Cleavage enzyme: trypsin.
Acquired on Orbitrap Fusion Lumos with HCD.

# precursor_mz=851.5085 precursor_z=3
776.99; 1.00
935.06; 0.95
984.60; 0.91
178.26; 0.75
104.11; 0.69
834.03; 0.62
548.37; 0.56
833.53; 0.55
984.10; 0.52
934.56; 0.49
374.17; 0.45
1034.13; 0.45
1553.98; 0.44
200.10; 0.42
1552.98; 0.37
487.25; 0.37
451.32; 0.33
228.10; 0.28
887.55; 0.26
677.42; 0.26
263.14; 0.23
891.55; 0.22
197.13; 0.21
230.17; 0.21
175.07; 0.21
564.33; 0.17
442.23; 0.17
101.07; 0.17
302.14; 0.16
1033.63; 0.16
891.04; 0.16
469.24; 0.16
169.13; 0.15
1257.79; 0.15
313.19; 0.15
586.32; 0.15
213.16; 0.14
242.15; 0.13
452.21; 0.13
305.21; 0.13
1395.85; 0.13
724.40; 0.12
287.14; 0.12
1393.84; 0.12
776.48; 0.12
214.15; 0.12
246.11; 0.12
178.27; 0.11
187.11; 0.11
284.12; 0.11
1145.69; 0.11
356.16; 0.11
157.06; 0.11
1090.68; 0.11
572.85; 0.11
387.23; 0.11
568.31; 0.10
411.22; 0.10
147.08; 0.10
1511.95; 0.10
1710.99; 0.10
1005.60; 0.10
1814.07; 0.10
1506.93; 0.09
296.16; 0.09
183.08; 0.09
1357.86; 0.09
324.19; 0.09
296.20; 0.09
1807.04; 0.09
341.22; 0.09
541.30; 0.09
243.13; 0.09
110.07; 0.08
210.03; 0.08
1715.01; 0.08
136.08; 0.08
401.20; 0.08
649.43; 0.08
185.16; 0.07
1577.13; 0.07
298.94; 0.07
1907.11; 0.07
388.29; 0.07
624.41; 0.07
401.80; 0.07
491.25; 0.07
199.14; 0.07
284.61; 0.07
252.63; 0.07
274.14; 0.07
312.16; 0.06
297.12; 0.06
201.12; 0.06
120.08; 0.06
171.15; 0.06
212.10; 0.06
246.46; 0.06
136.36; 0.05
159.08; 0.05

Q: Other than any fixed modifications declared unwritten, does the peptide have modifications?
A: Yes. Modification entry: a TMTpro tag on K21.

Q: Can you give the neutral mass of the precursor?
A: 2551.504 Da, found by subtracting 1.00728 from the m/z and multiplying the difference by 3.

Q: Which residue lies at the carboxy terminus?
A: The residue is lysine (K).

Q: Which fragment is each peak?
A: {"101.07": "immonium Q", "147.08": "a2+", "157.06": "b2-H2O+", "175.07": "b2+", "228.10": "b3-H2O+", "246.11": "b3+", "284.12": "internal VSD-H2O", "287.14": "internal SAQ", "296.20": "internal PVV", "302.14": "internal VSD", "305.21": "tag ion", "313.19": "internal AQL", "341.22": "internal QLV", "356.16": "b4-H2O+", "374.17": "b4+", "401.20": "internal VVSD", "451.32": "y1+", "469.24": "b5-H2O+", "487.25": "b5+", "548.37": "y2+", "568.31": "b6-H2O+", "572.85": "y7++", "586.32": "b6+", "677.42": "y3+", "776.99": "y11++", "833.53": "y12++", "834.03": "y12++ M+1", "887.55": "y5+", "891.04": "y13++", "891.55": "y13++ M+1", "934.56": "y14++", "935.06": "y14++ M+1", "984.10": "y15++", "984.60": "y15++ M+1", "1033.63": "y16++", "1145.69": "y18-NH3++", "1257.79": "y8+", "1552.98": "y11+", "1553.98": "y11+ M+1"}

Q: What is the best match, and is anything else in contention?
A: SSAQLVVSDIPVVLTRPLEPK(+304.21) - confident

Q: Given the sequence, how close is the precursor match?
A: Error +5.0 ppm vs. calculated m/z 851.5043.